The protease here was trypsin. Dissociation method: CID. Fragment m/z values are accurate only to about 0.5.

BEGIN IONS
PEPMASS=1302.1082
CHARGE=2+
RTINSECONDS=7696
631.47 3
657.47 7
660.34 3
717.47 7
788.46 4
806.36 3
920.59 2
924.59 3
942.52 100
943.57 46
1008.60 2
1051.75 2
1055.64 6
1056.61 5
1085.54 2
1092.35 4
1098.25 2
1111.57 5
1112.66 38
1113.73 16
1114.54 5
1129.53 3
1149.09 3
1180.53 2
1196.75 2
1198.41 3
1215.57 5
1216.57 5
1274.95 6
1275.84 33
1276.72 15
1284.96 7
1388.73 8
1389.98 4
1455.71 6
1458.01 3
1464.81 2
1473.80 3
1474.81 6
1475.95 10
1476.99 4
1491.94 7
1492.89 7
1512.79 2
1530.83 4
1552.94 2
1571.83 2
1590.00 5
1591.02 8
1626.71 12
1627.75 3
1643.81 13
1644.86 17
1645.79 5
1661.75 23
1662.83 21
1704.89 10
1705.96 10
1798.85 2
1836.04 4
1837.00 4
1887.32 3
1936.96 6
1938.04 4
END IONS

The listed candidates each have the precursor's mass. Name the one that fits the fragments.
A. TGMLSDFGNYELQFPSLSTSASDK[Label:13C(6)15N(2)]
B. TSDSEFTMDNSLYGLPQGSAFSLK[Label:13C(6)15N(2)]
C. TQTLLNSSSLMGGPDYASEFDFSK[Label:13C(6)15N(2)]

Answer: B (TSDSEFTMDNSLYGLPQGSAFSLK[Label:13C(6)15N(2)]). How many b and y ions match? 3 for A, 15 for B and 1 for C.

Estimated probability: 0.99
What each peak is: y6+ at 660.34, y7+ at 717.47, y9+ at 942.52, y10+ at 1055.64, y11+ at 1112.66, y12+ at 1275.84, y13+ at 1388.73, y14+ at 1475.95, y15+ at 1590.00, y16+ at 1704.89, y17+ at 1836.04, y18+ at 1936.96, b11+ at 1215.57, b15+ at 1661.75, y9-H2O+ at 924.59, y15-H2O+ at 1571.83, b10-NH3+ at 1111.57, b11-NH3+ at 1198.41, b15-H2O+ at 1643.81, b15-NH3+ at 1644.86, y9+ 13C at 943.57, y10+ 13C at 1056.61, y11+ 13C at 1113.73, y12+ 13C at 1276.72, y14+ 13C at 1476.99, b15-NH3+ 13C at 1645.79, b15+ 13C at 1662.83, y16+ 13C at 1705.96, y17+ 13C at 1837.00, y18+ 13C at 1938.04